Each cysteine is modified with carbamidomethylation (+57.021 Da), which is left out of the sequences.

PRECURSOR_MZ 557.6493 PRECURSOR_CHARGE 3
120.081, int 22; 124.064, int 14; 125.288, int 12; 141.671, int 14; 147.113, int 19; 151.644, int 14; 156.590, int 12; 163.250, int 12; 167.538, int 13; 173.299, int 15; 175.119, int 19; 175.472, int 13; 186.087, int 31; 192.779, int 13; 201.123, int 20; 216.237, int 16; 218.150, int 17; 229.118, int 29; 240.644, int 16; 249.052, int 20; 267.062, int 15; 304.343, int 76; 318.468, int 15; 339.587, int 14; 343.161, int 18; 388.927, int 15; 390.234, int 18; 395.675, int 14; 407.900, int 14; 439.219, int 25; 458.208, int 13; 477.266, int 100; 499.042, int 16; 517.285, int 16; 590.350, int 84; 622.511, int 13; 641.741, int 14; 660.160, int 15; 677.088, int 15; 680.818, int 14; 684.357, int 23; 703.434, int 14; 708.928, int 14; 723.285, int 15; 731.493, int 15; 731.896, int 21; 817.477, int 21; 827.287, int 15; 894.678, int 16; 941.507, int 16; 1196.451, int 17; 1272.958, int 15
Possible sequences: {"VNEIVEVANIISTAAK": 0.98}
Formula: C73H127N19O25
Monoisotopic mass: 1669.9251 Da
Precursor mass error: +0.6 ppm
Intensity explained: 34%
Neutral mass: 1669.926 Da
Order taken from the database: V1-E3, I4-E6, V7-A8, T13-A14
Fragment assignments:
m/z 147.113: y1
m/z 201.123: y2-NH3
m/z 218.150: y2
m/z 343.161: b3
m/z 390.234: y4
m/z 439.219: b4-NH3
m/z 477.266: y5
m/z 590.350: y6
m/z 684.357: b6
m/z 703.434: y7
m/z 817.477: y8

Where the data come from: enzyme=trypsin. What were the spectra measured on? Q Exactive.